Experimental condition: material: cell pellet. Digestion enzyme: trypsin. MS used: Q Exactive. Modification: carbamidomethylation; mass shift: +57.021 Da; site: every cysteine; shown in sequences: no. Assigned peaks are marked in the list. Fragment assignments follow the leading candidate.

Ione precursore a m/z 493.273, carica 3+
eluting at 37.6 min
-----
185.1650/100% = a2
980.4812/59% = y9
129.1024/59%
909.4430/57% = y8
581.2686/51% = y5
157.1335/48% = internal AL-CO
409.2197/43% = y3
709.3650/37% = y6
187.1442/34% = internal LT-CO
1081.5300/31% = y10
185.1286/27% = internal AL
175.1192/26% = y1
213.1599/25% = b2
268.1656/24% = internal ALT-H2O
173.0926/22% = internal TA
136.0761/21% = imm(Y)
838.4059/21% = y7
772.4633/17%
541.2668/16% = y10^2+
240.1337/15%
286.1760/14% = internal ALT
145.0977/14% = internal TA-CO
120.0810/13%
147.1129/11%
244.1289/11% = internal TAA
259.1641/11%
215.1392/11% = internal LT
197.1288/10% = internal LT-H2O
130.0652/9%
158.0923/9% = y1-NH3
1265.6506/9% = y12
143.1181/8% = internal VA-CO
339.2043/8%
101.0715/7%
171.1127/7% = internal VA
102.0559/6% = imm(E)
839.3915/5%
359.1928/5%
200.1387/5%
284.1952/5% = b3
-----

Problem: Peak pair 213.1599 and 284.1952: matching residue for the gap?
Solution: A difference of 71.0353 is observed; it matches alanine (A), residue mass 71.0371.

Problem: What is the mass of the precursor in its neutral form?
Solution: (m/z − 1.00728) × 3 = 1476.797 Da.

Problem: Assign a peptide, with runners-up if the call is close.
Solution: LVALTAAEKGDYAR
Conf.: 99%

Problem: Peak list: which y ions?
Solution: y1, y3, y5, y6, y7, y8, y9, y10 and y12.